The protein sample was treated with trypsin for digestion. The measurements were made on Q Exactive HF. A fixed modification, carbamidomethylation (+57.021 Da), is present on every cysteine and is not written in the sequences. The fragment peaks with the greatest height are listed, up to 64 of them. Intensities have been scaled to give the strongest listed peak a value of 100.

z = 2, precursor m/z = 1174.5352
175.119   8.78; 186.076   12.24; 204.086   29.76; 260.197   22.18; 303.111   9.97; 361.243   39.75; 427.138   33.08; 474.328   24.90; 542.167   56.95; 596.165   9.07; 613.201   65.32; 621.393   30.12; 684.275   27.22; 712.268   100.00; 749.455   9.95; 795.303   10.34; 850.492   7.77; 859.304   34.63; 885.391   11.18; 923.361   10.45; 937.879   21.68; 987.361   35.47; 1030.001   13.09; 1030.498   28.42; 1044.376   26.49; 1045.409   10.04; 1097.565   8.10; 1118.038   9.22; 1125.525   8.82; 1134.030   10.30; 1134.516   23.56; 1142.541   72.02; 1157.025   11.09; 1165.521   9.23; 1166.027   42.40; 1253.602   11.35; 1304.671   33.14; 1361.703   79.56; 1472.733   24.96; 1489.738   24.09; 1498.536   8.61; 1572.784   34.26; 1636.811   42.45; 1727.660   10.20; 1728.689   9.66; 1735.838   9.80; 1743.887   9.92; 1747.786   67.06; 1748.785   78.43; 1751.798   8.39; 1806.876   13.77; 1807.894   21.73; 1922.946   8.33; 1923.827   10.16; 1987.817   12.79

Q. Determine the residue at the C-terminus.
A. Lysine (K)

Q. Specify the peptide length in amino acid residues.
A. 20 amino acid residues.

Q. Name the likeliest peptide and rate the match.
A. CEHDAVM(+15.99)QGPNNETQFLTIK (99%)

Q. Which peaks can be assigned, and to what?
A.
m/z 260.197: y2
m/z 361.243: y3
m/z 474.328: y4
m/z 621.393: y5
m/z 749.455: y6
m/z 850.492: y7
m/z 1304.671: y11
m/z 1361.703: y12
m/z 1489.738: y13
m/z 1636.811: y14
m/z 1735.838: y15
m/z 1806.876: y16
m/z 1030.001: y18 2+
m/z 427.138: b3
m/z 542.167: b4
m/z 613.201: b5
m/z 712.268: b6
m/z 859.304: b7
m/z 987.361: b8
m/z 1044.376: b9
m/z 1727.660: b15
m/z 937.879: b16 2+
m/z 1987.817: b17
m/z 1472.733: y13-NH3
m/z 795.303: b7-CH4SO
m/z 923.361: b8-CH4SO
m/z 1923.827: b17-CH4SO
m/z 684.275: a6
m/z 1165.521: p-H2O 2+
m/z 1166.027: p-NH3 2+
m/z 1030.498: y18 2+ isotope
m/z 1807.894: y16 isotope